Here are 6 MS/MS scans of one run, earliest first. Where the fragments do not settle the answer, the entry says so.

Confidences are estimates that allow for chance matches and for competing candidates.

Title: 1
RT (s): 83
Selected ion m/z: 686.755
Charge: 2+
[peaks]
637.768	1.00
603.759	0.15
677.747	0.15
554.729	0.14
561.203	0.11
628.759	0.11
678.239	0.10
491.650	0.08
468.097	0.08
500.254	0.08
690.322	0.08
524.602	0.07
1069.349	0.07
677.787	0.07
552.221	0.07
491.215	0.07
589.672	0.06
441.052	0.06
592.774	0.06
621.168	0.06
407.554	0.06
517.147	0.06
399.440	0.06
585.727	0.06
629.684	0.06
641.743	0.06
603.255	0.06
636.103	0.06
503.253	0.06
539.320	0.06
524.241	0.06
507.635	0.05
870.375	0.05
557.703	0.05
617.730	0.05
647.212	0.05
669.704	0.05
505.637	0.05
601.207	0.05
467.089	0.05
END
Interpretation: S[Phospho]PSSEDDRDER
Confidence: 0.90
Cleavages seen: 4 of 10
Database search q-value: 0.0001
Measured neutral mass: 1371.495 Da
Residues the ladder does not order: S3-D6, D7-D9, E10-R11
Fragment assignments: 554.729 y9++, 603.255 y10++, 637.768 precursor-H3PO4++, 677.747 precursor-H2O++, 678.239 precursor-NH3++, 690.322 y5, 1069.349 b9

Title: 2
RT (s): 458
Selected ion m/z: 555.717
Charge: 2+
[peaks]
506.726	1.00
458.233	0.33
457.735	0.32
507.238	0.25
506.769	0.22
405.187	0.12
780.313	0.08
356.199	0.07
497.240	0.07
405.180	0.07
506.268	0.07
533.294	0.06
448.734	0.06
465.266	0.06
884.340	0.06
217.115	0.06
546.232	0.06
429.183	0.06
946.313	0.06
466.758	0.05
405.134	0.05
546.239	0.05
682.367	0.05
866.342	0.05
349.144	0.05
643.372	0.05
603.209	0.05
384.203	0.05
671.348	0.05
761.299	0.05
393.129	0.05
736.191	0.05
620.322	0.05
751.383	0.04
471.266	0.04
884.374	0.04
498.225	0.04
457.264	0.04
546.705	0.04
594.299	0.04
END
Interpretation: RS[Phospho]S[Phospho]SEGLSK
Confidence: 0.80
Measured neutral mass: 1109.419 Da
Fragment assignments: 217.115 y2-NH3, 393.129 b3-H3PO4, 506.726 precursor-H3PO4++, 533.294 y5, 546.705 precursor-H2O++, 620.322 y6, 866.342 b8-H3PO4, 946.313 b8-H2O

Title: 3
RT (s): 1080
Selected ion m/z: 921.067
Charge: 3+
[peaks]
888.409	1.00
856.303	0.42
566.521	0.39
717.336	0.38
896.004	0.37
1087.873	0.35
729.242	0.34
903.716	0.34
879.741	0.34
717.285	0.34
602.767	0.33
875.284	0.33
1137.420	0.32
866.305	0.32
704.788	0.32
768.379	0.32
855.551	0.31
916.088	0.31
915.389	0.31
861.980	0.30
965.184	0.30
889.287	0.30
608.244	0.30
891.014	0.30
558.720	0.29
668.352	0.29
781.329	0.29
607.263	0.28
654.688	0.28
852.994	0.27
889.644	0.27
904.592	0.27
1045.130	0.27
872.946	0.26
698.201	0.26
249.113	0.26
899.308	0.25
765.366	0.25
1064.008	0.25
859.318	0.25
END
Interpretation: S[Phospho]HSGTSPDNTAPPPPPPRPQPSHS[Phospho]R
Confidence: 0.20
Competing matches: S[Phospho]HSGTSPDNTAPPPPPPRPQPS[Phospho]HSR (0.20); S[Phospho]HSGTS[Phospho]PDNTAPPPPPPRPQPSHSR (0.05)
Measured neutral mass: 2760.179 Da
Fragment assignments (best match): 704.788 b14-H2O++, 765.366 y13++, 888.409 precursor-H3PO4+++, 915.389 precursor-NH3+++

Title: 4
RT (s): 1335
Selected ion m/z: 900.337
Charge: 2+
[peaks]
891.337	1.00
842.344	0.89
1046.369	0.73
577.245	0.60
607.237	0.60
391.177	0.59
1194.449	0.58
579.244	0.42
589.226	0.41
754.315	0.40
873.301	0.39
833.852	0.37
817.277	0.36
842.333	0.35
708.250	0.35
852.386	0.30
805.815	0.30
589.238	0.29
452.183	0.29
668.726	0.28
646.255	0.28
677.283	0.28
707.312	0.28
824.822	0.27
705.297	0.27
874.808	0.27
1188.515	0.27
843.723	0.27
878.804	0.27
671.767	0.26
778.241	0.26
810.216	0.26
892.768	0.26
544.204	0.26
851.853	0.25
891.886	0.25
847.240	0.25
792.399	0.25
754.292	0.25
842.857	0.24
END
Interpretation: FQDSEFSS[Phospho]SQGEDEK
Confidence: 0.35
Competing matches: FQDSEFS[Phospho]SSQGEDEK (0.35); FQDSEFSSS[Phospho]QGEDEK (0.20)
Measured neutral mass: 1798.659 Da
Fragment assignments (best match): 391.177 y3, 577.245 y5, 579.244 a5, 589.226 b5-H2O, 607.237 b5, 705.297 y6, 754.315 b6, 891.337 precursor-H2O++, 1046.369 y9

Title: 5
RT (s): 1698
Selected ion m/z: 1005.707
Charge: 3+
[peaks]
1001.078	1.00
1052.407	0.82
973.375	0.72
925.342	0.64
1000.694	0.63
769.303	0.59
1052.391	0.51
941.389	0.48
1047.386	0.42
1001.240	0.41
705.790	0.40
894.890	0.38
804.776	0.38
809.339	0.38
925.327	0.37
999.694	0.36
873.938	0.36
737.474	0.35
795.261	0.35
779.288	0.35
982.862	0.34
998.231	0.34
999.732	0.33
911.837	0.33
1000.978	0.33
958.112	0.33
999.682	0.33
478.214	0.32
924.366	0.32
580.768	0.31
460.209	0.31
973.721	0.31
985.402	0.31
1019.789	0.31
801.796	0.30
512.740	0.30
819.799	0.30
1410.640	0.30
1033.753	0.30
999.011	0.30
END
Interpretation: HSTS[Phospho]PSLDSEY[Phospho]NEELNEDDSQSDEK
Confidence: 0.10
Competing matches: HSTS[Phospho]PSLDS[Phospho]EYNEELNEDDSQSDEK (0.10); HSTS[Phospho]PS[Phospho]LDSEYNEELNEDDSQSDEK (0.05); HS[Phospho]TS[Phospho]PSLDSEYNEELNEDDSQSDEK (0.05)
Measured neutral mass: 3014.099 Da
Fragment assignments (best match): 460.209 y4-H2O, 478.214 y4, 769.303 y13++, 795.261 b13-H2O++, 819.799 b14-H3PO4++, 925.327 b15++, 999.694 precursor-H2O+++, 1047.386 y17-NH3++, 1052.407 y9

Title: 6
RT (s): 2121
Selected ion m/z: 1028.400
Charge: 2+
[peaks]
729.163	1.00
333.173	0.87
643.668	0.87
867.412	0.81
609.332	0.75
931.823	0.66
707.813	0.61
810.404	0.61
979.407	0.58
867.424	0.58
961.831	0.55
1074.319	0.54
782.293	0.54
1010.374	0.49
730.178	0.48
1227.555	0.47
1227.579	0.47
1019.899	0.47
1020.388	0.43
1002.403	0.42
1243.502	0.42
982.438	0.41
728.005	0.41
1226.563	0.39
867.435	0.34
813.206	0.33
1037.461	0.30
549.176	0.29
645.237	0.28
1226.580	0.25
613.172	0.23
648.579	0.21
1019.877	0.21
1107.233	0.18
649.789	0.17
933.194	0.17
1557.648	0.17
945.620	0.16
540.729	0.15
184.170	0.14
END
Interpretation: ES[Phospho]SDDDTPFDGSNYLADK
Confidence: 0.40
Competing matches: ESS[Phospho]DDDTPFDGSNYLADK (0.25); ESSDDDT[Phospho]PFDGSNYLADK (0.25)
Measured neutral mass: 2054.785 Da
Fragment assignments (best match): 333.173 y3, 609.332 y5, 729.163 b6, 810.404 y7, 867.424 y8, 979.407 precursor-H3PO4++, 982.438 y9, 1019.877 precursor-NH3++, 1074.319 b9, 1226.563 y11, 1227.555 y11 isotope, 1557.648 y14

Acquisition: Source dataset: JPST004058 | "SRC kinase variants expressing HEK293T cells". This one is from Homo sapiens. HEK293T cells expressing GFP-fused SRC kinase domain variants were compared with GFP-only control cells. Phosphopeptides were enriched and analysed by phosphoproteomics to study the effects of the variants. Conditions of this sample: strain: HEK293T; material: cell lysate; extract: TiO2 phosphopeptide enrichment. Cleaved with trypsin.